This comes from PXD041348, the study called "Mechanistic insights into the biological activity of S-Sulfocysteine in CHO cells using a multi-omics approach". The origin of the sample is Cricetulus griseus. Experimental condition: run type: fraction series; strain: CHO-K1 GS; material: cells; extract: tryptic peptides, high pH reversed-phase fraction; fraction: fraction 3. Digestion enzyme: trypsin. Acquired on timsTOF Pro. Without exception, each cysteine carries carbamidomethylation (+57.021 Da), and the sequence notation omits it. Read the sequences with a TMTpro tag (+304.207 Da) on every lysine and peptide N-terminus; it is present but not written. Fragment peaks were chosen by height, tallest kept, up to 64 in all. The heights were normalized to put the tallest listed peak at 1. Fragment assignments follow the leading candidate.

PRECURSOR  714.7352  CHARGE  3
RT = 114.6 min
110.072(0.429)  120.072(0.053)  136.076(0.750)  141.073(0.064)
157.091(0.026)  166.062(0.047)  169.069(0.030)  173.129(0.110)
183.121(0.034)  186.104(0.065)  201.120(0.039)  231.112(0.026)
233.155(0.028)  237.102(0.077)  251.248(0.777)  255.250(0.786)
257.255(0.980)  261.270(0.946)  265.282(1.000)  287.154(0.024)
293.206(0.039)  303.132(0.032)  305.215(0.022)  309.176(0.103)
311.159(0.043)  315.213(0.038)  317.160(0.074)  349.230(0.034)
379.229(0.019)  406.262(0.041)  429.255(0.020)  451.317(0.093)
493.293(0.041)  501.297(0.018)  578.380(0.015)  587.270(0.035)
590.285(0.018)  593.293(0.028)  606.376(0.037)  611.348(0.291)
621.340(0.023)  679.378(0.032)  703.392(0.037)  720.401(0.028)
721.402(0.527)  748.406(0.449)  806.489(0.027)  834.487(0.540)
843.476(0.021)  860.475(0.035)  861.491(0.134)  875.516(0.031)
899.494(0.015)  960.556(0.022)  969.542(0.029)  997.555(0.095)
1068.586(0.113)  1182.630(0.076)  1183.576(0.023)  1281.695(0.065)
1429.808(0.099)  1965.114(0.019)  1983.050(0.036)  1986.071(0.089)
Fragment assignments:
  136.08 imm. Y
  834.49 b5
  721.40 b4
  748.41 y3
  110.07 imm. H
  611.35 y2
  861.49 y4
  1068.59 b7
  997.56 b6
  451.32 y1
  1182.63 b8
  1281.70 b9
  406.26 b1
  493.29 b2
  703.39 b4-H2O
  606.38 b3
  806.49 a5
  960.56 y5
  305.22 whole tag
  843.48 y4-H2O
  578.38 a3
Candidates, best first: {"TSLDLYANVIHCK": "99%"}
Mods: only the fixed ones | Formula: C83[13C]14H158N20[15N]4O27S | Precursor error: +1.8 ppm | Protein match: Isocitrate dehydrogenase [NAD] subunit, mitochondrial (Idh3g, A0A8C2LZK8) | Residues: 137-149 | Species: Cricetulus griseus | Measured neutral mass: 2141.184 Da | Residues the ladder does not order: none